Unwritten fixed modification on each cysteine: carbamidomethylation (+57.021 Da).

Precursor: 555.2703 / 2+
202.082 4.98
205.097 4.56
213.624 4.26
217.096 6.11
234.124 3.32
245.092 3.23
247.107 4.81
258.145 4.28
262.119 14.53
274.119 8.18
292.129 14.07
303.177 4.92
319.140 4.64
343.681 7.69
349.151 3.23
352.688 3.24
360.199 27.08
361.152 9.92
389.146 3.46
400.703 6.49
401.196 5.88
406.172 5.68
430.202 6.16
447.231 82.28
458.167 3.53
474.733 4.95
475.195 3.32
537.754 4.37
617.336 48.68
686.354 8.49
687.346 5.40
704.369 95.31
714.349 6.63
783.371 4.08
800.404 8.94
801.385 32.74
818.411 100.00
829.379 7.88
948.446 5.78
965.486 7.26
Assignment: SGFNSK(ac)SGQR - 99%
Modified residues: acetylation on K6; Calculated mass: 1108.5261 Da; Bond coverage: 7 of 9; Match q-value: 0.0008; Organism: Homo sapiens; Order not shown by the fragments: S1-G2, Q9-R10
Marked peaks:
- y7, 818.411
- y6, 704.369
- y4, 447.231
- y5, 617.336
- y7-NH3, 801.385
- y3, 360.199
- int FN, 262.119
- b3, 292.129
- y7-H2O, 800.404
- y6-H2O, 686.354
- b3-H2O, 274.119
- y6-H2O(2+), 343.681
- y8, 965.486
- y7-H2O(2+), 400.703
- y4-NH3, 430.202
- y7-NH3(2+), 401.196
- y8-NH3, 948.446
- b4, 406.172
- y6-NH3, 687.346
- int NS, 202.082
- y8-NH3(2+), 474.733
- y2, 303.177
- int GFN, 319.140
- int GF, 205.097
- int SK(ac), 258.145
- b4-NH3, 389.146
- b5-H2O, 475.195
- int FN-CO, 234.124
- y6(2+), 352.688
- int FNS, 349.151

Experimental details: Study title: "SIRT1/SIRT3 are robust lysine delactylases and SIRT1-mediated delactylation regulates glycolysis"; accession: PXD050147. The analysed material came from Homo sapiens. Sample details: strain: HepG2; material: cells; health: hepatoblastoma; genotype: wild type; extract: lysine acetylation peptide enrichment (pan anti-Kac). Digestion of the proteins employed trypsin. Spectra from Q Exactive HF, fragmentation method HCD.